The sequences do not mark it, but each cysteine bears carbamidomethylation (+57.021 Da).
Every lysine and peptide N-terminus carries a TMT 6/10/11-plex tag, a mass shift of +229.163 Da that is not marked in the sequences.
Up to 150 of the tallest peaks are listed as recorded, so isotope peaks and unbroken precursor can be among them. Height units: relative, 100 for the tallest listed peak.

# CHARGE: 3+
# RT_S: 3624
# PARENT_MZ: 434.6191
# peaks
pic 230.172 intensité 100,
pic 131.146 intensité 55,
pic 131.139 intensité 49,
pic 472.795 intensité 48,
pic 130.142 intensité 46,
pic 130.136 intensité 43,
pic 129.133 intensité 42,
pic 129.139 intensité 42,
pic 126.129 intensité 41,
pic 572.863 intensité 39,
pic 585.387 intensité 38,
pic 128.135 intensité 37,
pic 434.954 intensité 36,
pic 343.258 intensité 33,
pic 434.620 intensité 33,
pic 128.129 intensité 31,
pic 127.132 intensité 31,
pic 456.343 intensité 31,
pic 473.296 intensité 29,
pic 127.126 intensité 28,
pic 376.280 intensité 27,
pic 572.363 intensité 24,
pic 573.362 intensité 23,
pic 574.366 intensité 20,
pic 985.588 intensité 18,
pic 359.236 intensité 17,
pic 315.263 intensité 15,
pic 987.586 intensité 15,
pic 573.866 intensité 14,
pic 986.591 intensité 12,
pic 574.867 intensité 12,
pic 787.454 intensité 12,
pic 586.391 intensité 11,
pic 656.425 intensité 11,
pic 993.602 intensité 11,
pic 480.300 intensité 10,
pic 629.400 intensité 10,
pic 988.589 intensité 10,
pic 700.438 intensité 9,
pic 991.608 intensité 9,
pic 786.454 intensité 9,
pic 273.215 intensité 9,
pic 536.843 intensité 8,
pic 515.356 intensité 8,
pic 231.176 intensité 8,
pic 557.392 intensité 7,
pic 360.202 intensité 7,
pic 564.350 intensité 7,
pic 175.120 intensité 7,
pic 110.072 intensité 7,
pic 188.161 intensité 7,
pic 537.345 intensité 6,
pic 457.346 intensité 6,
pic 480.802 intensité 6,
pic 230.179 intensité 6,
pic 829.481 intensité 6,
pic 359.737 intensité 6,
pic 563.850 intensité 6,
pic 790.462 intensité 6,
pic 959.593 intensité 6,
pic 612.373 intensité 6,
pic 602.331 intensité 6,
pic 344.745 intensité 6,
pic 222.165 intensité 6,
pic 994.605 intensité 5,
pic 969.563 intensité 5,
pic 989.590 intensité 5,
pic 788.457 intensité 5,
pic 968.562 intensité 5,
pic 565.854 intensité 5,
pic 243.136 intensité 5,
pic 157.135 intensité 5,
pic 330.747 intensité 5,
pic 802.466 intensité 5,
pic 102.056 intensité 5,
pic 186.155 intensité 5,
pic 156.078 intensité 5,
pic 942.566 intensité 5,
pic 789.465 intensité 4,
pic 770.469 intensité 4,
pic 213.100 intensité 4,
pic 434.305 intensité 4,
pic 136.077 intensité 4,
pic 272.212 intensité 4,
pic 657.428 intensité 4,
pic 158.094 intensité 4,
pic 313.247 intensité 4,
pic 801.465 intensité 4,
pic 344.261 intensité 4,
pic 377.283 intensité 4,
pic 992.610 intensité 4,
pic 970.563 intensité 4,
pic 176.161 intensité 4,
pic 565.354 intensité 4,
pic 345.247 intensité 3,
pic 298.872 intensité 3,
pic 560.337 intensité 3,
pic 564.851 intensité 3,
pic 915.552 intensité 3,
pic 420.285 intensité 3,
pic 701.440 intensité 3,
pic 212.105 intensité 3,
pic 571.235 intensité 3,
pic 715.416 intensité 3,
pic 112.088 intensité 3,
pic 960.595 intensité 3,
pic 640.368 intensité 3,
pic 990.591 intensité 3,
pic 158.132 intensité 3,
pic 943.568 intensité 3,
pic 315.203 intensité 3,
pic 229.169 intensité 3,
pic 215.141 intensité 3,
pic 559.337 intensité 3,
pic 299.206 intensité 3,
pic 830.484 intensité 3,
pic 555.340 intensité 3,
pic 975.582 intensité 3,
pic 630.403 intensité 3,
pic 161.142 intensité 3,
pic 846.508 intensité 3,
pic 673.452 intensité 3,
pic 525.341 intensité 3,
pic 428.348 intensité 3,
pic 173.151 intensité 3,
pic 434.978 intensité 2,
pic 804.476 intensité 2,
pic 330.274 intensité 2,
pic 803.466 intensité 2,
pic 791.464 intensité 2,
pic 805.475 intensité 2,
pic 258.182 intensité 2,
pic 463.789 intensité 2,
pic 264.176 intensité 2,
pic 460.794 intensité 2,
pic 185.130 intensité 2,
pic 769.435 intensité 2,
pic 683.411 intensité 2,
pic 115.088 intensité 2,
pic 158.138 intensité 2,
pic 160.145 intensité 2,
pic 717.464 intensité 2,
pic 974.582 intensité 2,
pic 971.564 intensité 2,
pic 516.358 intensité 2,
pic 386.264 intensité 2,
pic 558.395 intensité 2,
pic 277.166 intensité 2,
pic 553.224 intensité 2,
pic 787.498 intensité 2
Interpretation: ILEANRK (99%)
Mods: only the fixed ones
Calculated mass: 1300.8233 Da
Precursor mass error: +9.4 ppm
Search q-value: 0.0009
Protein's organism: Desulfitobacterium hafniense
Observed mass: 1300.835 Da
Peak assignments: 376.280: y1 | 717.464: y4 | 359.236: y4(2+) | 846.508: y5 | 959.593: y6 | 480.300: y6(2+) | 343.258: b1 | 456.343: b2 | 585.387: b3 | 656.425: b4 | 770.469: b5 | 463.789: b6(2+) | 515.356: y2-17 | 258.182: y2-17(2+) | 629.400: y3-17 | 315.203: y3-17(2+) | 700.438: y4-17 | 829.481: y5-17 | 942.566: y6-17 | 315.263: a1 | 428.348: a2 | 557.392: a3 | 434.620: prec(3+) | 102.056: imm. E | 112.088: imm. R-17 | 230.172: intact tag | 126.129: reporter ion | 127.126: reporter ion | 127.132: reporter ion | 128.129: reporter ion | 128.135: reporter ion | 129.133: reporter ion | 129.139: reporter ion | 130.136: reporter ion | 130.142: reporter ion | 131.139: reporter ion | 131.146: reporter ion | 231.176: intact tag 13C | 344.261: b1 13C | 359.737: y4(2+) 13C | 377.283: y1 13C | 434.954: prec(3+) 13C | 457.346: b2 13C | 480.802: y6(2+) 13C | 516.358: y2-17 13C | 558.395: a3 13C | 586.391: b3 13C | 630.403: y3-17 13C | 657.428: b4 13C | 701.440: y4-17 13C | 830.484: y5-17 13C | 943.568: y6-17 13C | 960.595: y6 13C

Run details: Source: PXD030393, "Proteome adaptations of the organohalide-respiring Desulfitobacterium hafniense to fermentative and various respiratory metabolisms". The sample was obtained from Desulfitobacterium hafniense DCB-2. Sample conditions: strain: DCB-2; material: cells; extract: OFF-Gel peptide fraction; fraction: 12. The peptides come from proteins digested with trypsin. MS2 spectra: HCD, acquired on Orbitrap Fusion Lumos.